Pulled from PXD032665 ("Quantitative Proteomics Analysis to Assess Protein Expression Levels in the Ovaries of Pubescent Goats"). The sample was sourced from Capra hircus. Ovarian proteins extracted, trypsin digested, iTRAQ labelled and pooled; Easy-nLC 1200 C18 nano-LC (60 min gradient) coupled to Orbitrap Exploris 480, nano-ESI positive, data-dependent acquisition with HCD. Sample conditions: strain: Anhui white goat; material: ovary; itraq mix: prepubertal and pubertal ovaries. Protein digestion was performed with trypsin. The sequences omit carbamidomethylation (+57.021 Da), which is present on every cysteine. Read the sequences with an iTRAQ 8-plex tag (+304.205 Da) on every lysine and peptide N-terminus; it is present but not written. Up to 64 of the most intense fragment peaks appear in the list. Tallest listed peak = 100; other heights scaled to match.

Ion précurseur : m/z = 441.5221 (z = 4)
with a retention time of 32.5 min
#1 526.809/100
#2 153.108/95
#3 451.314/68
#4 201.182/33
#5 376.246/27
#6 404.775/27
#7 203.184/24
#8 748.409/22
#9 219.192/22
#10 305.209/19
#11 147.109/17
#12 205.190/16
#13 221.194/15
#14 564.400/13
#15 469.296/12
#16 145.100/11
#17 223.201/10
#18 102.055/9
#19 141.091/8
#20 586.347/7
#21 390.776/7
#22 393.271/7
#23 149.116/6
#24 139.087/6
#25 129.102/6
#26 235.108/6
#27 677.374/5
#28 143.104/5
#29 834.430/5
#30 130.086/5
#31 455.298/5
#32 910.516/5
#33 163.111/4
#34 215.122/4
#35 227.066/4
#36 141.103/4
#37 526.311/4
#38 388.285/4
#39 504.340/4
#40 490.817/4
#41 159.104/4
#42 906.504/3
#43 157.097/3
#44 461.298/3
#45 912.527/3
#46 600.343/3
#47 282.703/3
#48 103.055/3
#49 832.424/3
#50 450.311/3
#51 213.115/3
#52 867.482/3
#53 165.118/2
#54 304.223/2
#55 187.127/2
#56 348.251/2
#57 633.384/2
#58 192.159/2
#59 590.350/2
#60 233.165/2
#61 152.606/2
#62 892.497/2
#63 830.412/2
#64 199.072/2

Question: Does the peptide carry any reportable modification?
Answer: No modifications to list.

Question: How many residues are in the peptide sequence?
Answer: 7 residues long.

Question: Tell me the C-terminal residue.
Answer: Lysine [K].

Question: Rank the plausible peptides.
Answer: AKEDFLK
Estimated confidence: 98%
Close rivals: none in contention

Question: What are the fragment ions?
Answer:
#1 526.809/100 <b4²⁺>
#2 153.108/95 <?>
#3 451.314/68 <y1>
#4 201.182/33 <?>
#5 376.246/27 <b1>
#6 404.775/27 <b2²⁺>
#7 203.184/24 <?>
#8 748.409/22 <?>
#9 219.192/22 <?>
#10 305.209/19 <cleaved tag>
#11 147.109/17 <?>
#12 205.190/16 <?>
#13 221.194/15 <?>
#14 564.400/13 <y2>
#15 469.296/12 <b3²⁺>
#16 145.100/11 <?>
#17 223.201/10 <?>
#18 102.055/9 <immonium E>
#19 141.091/8 <?>
#20 586.347/7 <?>
#21 390.776/7 <?>
#22 393.271/7 <?>
#23 149.116/6 <?>
#24 139.087/6 <?>
#25 129.102/6 <?>
#26 235.108/6 <?>
#27 677.374/5 <int(KED)>
#28 143.104/5 <?>
#29 834.430/5 <?>
#30 130.086/5 <?>
#31 455.298/5 <?>
#32 910.516/5 <?>
#33 163.111/4 <?>
#34 215.122/4 <?>
#35 227.066/4 <?>
#36 141.103/4 <?>
#37 526.311/4 <?>
#38 388.285/4 <?>
#39 504.340/4 <?>
#40 490.817/4 <?>
#41 159.104/4 <?>
#42 906.504/3 <?>
#43 157.097/3 <?>
#44 461.298/3 <?>
#45 912.527/3 <?>
#46 600.343/3 <b5²⁺>
#47 282.703/3 <y2²⁺>
#48 103.055/3 <?>
#49 832.424/3 <?>
#50 450.311/3 <?>
#51 213.115/3 <?>
#52 867.482/3 <?>
#53 165.118/2 <?>
#54 304.223/2 <?>
#55 187.127/2 <?>
#56 348.251/2 <a1>
#57 633.384/2 <?>
#58 192.159/2 <?>
#59 590.350/2 <?>
#60 233.165/2 <?>
#61 152.606/2 <?>
#62 892.497/2 <?>
#63 830.412/2 <?>
#64 199.072/2 <?>

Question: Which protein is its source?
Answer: cAMP-dependent protein kinase catalytic subunit alpha (A0A8C2RTF0), residues 15 to 21; number of other genes with the same peptide: 6.

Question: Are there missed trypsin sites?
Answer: 1 (after K2).